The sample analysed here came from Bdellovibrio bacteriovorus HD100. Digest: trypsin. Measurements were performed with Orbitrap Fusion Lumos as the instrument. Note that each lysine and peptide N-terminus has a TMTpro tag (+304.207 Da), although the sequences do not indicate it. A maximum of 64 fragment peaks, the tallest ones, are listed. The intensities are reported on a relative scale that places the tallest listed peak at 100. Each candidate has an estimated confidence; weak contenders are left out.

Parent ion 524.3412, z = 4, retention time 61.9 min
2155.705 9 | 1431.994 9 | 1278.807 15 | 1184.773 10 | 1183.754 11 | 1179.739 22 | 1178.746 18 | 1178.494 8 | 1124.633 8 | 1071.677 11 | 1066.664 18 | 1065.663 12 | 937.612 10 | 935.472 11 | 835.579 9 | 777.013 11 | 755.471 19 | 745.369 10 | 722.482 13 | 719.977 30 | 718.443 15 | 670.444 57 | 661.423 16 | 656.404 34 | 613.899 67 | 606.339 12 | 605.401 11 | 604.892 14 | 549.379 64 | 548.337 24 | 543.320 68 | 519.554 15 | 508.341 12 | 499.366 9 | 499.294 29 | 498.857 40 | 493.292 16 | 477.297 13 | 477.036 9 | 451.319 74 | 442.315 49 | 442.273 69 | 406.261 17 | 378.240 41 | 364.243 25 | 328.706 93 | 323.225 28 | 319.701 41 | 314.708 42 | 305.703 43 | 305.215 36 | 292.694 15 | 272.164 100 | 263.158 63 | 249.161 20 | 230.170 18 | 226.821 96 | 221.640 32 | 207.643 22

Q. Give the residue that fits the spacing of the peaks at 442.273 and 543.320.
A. Spacing 101.047 -> threonine (T), residue mass 101.048.

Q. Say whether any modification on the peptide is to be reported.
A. Negative.

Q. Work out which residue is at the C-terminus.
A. K, that is, lysine.

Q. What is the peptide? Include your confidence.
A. HTLVLETIKK
Confidence: 99%

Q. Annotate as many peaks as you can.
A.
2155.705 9 ? | 1431.994 9 ? | 1278.807 15 ? | 1184.773 10 ? | 1183.754 11 ? | 1179.739 22 ? | 1178.746 18 ? | 1178.494 8 ? | 1124.633 8 ? | 1071.677 11 ? | 1066.664 18 ? | 1065.663 12 ? | 937.612 10 ? | 935.472 11 ? | 835.579 9 ? | 777.013 11 ? | 755.471 19 b4 | 745.369 10 ? | 722.482 13 ? | 719.977 30 y7++ | 718.443 15 ? | 670.444 57 y6++ | 661.423 16 ? | 656.404 34 b3 | 613.899 67 y5++ | 606.339 12 ? | 605.401 11 ? | 604.892 14 y5-H2O++ | 549.379 64 y4++ | 548.337 24 ? | 543.320 68 b2 | 519.554 15 ? | 508.341 12 ? | 499.366 9 ? | 499.294 29 ? | 498.857 40 y3++ | 493.292 16 ? | 477.297 13 ? | 477.036 9 ? | 451.319 74 y1 | 442.315 49 y2++ | 442.273 69 b1 | 406.261 17 ? | 378.240 41 b4++ | 364.243 25 ? | 328.706 93 b3++ | 323.225 28 ? | 319.701 41 b3-H2O++ | 314.708 42 ? | 305.703 43 ? | 305.215 36 cleaved tag | 292.694 15 ? | 272.164 100 b2++ | 263.158 63 b2-H2O++ | 249.161 20 ? | 230.170 18 ? | 226.821 96 ? | 221.640 32 b1++ | 207.643 22 ?